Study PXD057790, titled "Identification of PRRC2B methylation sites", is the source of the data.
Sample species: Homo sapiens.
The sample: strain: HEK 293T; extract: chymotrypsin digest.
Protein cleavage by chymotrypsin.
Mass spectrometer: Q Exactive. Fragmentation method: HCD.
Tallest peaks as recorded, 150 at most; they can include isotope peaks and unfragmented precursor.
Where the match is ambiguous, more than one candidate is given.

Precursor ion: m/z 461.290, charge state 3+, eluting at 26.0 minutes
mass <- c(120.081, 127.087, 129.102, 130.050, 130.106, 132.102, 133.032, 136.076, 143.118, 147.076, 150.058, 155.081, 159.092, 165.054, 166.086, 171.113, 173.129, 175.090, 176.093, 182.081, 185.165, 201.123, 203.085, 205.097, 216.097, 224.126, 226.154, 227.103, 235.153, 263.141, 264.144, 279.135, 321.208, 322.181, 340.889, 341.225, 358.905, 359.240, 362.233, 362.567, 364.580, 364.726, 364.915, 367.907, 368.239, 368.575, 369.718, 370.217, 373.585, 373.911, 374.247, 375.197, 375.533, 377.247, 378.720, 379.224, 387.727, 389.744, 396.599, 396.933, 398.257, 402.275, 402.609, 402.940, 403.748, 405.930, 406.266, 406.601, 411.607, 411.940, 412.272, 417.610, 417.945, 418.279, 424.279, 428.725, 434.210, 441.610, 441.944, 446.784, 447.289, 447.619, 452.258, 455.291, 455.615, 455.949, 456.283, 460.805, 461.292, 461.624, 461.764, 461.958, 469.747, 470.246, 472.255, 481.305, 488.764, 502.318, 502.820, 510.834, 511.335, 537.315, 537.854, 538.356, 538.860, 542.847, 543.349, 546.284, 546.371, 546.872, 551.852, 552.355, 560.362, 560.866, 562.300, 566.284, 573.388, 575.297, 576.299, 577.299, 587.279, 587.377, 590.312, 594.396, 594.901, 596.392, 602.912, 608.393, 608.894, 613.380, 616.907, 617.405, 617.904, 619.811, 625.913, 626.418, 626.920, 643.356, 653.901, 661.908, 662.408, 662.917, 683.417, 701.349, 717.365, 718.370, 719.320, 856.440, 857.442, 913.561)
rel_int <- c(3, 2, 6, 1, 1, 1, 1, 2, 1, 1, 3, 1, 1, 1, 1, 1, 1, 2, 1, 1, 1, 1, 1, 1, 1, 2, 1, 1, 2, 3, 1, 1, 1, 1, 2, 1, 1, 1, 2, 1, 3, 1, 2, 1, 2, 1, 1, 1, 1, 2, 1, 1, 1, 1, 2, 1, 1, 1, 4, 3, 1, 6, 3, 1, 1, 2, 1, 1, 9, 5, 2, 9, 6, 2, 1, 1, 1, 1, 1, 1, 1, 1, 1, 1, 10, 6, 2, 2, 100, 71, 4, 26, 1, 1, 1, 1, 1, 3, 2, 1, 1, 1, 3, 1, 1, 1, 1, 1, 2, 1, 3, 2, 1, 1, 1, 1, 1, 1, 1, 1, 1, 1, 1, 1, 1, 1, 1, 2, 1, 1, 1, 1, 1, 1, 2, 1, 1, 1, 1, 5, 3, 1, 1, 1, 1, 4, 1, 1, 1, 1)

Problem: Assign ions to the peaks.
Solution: y(1) +M (150.058), y(2) +L (263.141), y(8) (913.561), y(11)^2 +GVR (613.380), b(4)^2 (235.153), b(7)^2 +AVR (398.257), b(8)^2 +P (446.784), b(9)^2 +K (510.834), b(10)^2 +V (560.362), b(11)^2 +L (616.907), b(7)-NH3^2 (389.744), b(9)-NH3^2 (502.318), b(10)-NH3^2 (551.852), b(11)-NH3^2 (608.393), precursor-H2O^3 (455.291), precursor-NH3^3 (455.615), precursor^3 (461.292), y(2) 13C (264.144), precursor-NH3^3 13C (455.949), precursor-NH3^3 13C2 (456.283), precursor^3 13C (461.624), precursor^3 13C2 (461.958), b(9)-NH3^2 13C (502.820), b(9)^2 13C (511.335), b(10)-NH3^2 13C (552.355), b(10)^2 13C (560.866), b(11)-NH3^2 13C (608.894)

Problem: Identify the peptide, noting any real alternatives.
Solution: RGVRAVRPKVLM, probability 99%

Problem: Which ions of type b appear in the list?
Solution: b4, b7, b8, b9, b10 and b11.

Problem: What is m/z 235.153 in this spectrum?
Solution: m/z 235.153 is assigned as b(4)^2, that is, the first 4 residues (RGVR), charge 2+.

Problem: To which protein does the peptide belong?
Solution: Large ribosomal subunit protein eL34 (RPL34, P49207), residues 54 to 65.

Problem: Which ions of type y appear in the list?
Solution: y1, y2, y8 and y11.